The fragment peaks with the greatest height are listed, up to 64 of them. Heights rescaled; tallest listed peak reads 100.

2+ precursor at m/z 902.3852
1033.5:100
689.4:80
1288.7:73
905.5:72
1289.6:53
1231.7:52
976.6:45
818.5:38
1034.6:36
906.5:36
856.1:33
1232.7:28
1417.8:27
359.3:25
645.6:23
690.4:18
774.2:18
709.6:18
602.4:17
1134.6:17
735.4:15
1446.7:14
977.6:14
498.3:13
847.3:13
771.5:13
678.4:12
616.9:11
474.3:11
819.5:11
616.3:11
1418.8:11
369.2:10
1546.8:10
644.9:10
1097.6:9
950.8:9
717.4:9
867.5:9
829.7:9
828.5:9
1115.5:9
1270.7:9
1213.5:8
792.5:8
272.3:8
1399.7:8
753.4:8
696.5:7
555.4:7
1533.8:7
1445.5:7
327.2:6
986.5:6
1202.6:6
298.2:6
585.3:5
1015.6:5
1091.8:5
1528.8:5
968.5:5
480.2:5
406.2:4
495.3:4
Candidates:
#1 E[Carbamidomethyl]AEEGPTGASESQDSPR (50%)
#2 EAE[Carbamidomethyl]EGPTGASESQDSPR (10%)
#3 [Carbamidomethyl]-EAEEGPTGASESQDSPR (10%)
Observed mass: 1802.756 Da
Marked peaks, assuming the first:
272.3	y2
359.3	y3
369.2	b3-H2O
474.3	y4
498.3	b4-H2O
555.4	b5-H2O
585.3	y5-NH3
602.4	y5
616.3	y12++
644.9	y13++
689.4	y6
690.4	y6 13C
709.6	y14++
753.4	b7-H2O
771.5	b7
774.2	y15++
818.5	y7
819.5	y7 13C
828.5	b8
905.5	y8
906.5	y8 13C
968.5	b10-H2O
976.6	y9
977.6	y9 13C
986.5	b10
1015.6	y10-H2O
1033.5	y10
1034.6	y10 13C
1097.6	b11-H2O
1115.5	b11
1134.6	y11
1202.6	b12
1231.7	y12
1232.7	y12 13C
1270.7	y13-H2O
1288.7	y13
1289.6	y13 13C
1399.7	y14-H2O
1417.8	y14
1418.8	y14 13C
1528.8	y15-H2O
1546.8	y15

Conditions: Taxonomy: Homo sapiens. Peptides were generated by digestion with trypsin. Instrument | LTQ Orbitrap Velos. Fragment masses are of low resolution, good to about 0.5 m/z.